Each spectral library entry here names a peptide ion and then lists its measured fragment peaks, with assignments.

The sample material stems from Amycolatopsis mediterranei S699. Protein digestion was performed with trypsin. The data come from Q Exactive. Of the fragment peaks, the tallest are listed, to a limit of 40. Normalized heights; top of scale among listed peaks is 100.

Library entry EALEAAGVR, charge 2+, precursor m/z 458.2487
70.066, Intensität 9
72.081, Intensität 9 <immonium V>
84.045, Intensität 7 <immonium E-18>
86.097, Intensität 100 <immonium L/I>
102.055, Intensität 15 <a1>
129.102, Intensität 3
154.086, Intensität 11
155.082, Intensität 10
157.133, Intensität 18 <int(AL-28)>
171.113, Intensität 3
171.149, Intensität 2
172.097, Intensität 4
173.092, Intensität 20 <a2>
175.118, Intensität 18 <y1>
178.053, Intensität 6
183.076, Intensität 12 <b2-18>
185.128, Intensität 9 <int(AL)>
197.128, Intensität 6
201.087, Intensität 19 <b2>
208.539, Intensität 11
215.139, Intensität 10 <int(LE-28)>
242.660, Intensität 3
243.133, Intensität 17 <int(LE)>
268.165, Intensität 7
288.191, Intensität 3
296.159, Intensität 13 <b3-18>
314.173, Intensität 9 <b3>
331.208, Intensität 13 <y3>
402.245, Intensität 27 <y4>
425.201, Intensität 3 <b4-18>
473.282, Intensität 66 <y5>
489.243, Intensität 3
544.769, Intensität 12
584.312, Intensität 10 <y6-18>
602.324, Intensität 46 <y6>
618.278, Intensität 8
715.408, Intensität 20 <y7>
731.366, Intensität 11
732.348, Intensität 3
786.449, Intensität 2 <y8>
Est. probability: 0.99

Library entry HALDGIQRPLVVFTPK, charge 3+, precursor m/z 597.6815
129.102, Intensität 25 <y1-18>
136.076, Intensität 9
143.118, Intensität 57
147.112, Intensität 22 <y1>
159.092, Intensität 10
175.119, Intensität 12
181.108, Intensität 35 <a2>
187.144, Intensität 11
209.103, Intensität 86 <b2>
226.154, Intensität 23 <y2-18>
242.186, Intensität 25
244.165, Intensität 100 <y2>
304.177, Intensität 13 <b3-18>
322.188, Intensität 10 <b3>
345.213, Intensität 13 <y3>
372.213, Intensität 10
432.235, Intensität 8
437.214, Intensität 12 <b4>
446.244, Intensität 8 <b8^2+>
478.252, Intensität 24
551.309, Intensität 16 <b10^2+>
591.679, Intensität 19 <precursor-18^3+>
600.845, Intensität 42 <b11^2+>
650.383, Intensität 48 <b12^2+>
656.369, Intensität 9
677.912, Intensität 15 <y12^2+>
703.352, Intensität 7
717.383, Intensität 19
723.916, Intensität 19 <b13^2+>
735.416, Intensität 8
752.427, Intensität 9
765.433, Intensität 10 <b14-18^2+>
774.434, Intensität 11 <b14^2+>
791.971, Intensität 24 <y14^2+>
827.488, Intensität 26 <y15^2+>
1008.450, Intensität 9
1091.651, Intensität 8
1111.647, Intensität 7
1339.764, Intensität 12
1410.796, Intensität 8
Est. probability: 0.99